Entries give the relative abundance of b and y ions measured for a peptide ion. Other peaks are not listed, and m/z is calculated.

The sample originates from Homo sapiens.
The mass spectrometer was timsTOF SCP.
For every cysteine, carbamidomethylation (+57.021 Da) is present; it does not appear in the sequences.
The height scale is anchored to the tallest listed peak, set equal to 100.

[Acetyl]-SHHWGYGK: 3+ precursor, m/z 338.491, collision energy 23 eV
	[267.109, 58] [b2+]
	[367.198, 50] [y3+]
	[374.182, 42] [y6++]
	[404.168, 67] [b3+]
	[424.219, 100] [y4+]
	[442.712, 61] [y7++]
	[590.247, 50] [b4+]
	[610.298, 44] [y5+]
	[647.268, 36] [b5+]
	[747.357, 68] [y6+]

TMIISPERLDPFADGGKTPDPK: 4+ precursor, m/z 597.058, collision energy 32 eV
	[233.095, 78] [b2+]
	[244.166, 94] [y2+]
	[346.180, 20] [b3+]
	[400.219, 81] [y8++]
	[456.245, 51] [y4+]
	[457.733, 80] [y9++]
	[557.293, 46] [y5+]
	[615.312, 38] [y12++]
	[742.409, 48] [y7+]
	[799.431, 33] [y8+]
	[914.458, 40] [y9+]
	[920.465, 21] [y17++]
	[928.492, 49] [b8+]
	[963.981, 100] [y18++]
	[965.491, 39] [b18++]
	[985.495, 45] [y10+]
	[1229.616, 51] [y12+]

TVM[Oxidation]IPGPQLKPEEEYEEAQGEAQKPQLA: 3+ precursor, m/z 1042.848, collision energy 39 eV
	[331.198, 18] [y3+]
	[348.159, 73] [b3+]
	[428.250, 61] [y4+]
	[461.243, 64] [b4+]
	[535.285, 47] [y10++]
	[556.345, 100] [y5+]
	[558.296, 23] [b5+]
	[615.317, 34] [b6+]
	[684.404, 54] [y6+]
	[755.441, 28] [y7+]
	[781.378, 43] [y14++]
	[783.398, 29] [b14++]
	[864.929, 46] [b15++]
	[884.484, 47] [y8+]
	[929.451, 42] [b16++]
	[941.505, 42] [y9+]
	[953.512, 36] [b9+]
	[993.972, 35] [b17++]
	[1029.490, 61] [b18++]
	[1069.564, 31] [y10+]
	[1081.607, 11] [b10+]
	[1093.520, 51] [b19++]
	[1122.031, 47] [b20++]
	[1140.601, 36] [y11+]
	[1178.660, 24] [b11+]
	[1186.552, 21] [b21++]
	[1333.651, 34] [y24++]
	[1350.147, 29] [b24++]
	[1390.193, 40] [y25++]
	[1462.703, 48] [b26++]

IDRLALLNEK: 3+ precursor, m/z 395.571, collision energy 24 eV
	[276.155, 63] [y2+]
	[385.219, 73] [b3+]
	[390.198, 81] [y3+]
	[478.798, 86] [y8++]
	[498.303, 54] [b4+]
	[503.282, 66] [y4+]
	[536.311, 100] [y9++]
	[569.341, 61] [b5+]
	[616.366, 41] [y5+]
	[682.425, 53] [b6+]

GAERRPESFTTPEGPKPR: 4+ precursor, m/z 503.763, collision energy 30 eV
	[272.172, 53] [y2+]
	[277.674, 77] [y5++]
	[285.659, 71] [b5++]
	[390.722, 40] [y7++]
	[398.707, 100] [b7++]
	[400.267, 89] [y3+]
	[442.223, 68] [b8++]
	[497.319, 82] [y4+]
	[515.757, 58] [b9++]
	[554.341, 83] [y5+]
	[566.281, 82] [b10++]
	[570.311, 82] [b5+]
	[616.805, 48] [b11++]
	[667.363, 42] [b6+]
	[683.383, 66] [y6+]
	[729.852, 85] [b13++]
	[758.363, 96] [b14++]
	[780.436, 31] [y7+]